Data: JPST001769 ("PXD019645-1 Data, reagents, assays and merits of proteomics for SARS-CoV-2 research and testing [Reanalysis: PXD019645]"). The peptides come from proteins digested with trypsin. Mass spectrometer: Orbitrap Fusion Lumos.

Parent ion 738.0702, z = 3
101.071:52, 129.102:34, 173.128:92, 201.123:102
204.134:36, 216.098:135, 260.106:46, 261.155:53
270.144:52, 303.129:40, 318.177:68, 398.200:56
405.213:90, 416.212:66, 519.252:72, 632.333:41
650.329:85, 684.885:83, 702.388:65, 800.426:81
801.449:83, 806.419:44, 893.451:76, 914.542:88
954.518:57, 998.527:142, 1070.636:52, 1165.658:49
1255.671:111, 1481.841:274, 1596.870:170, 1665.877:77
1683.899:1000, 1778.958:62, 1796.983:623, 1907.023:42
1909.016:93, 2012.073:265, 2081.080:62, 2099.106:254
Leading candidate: LSSQISDLLTRPTPALNSGGGK (high)
Molecular formula: C94H162N28O33 | Theoretical neutral mass: 2211.1859 Da | Error: +1.3 ppm | Matched intensity: 84% | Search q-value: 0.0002 | Neutral mass: 2211.189 Da | Order taken from the database: S3-Q4, T10-R11, P12-T13, P14-A15, N17-S18, G21-K22
Identified fragments: y2 204.134, y3 261.155, y4 318.177, y6 519.252, y7 632.333, y9 800.426, y11 998.527, y13 1255.671, y14++ 684.885, y15 1481.841, y16 1596.870, y17 1683.899, y18 1796.983, y20 2012.073, y21 2099.106, b2 201.123, b4 416.212, y1-H2O 129.102, y17-H2O 1665.877, y18-H2O 1778.958, y19-H2O 1907.023, y19-NH3++ 954.518, y21-H2O 2081.080, b3-H2O 270.144, b4-H2O 398.200, a2 173.128, SQ internal 216.098, SSQ internal 303.129, Imm-Q 101.071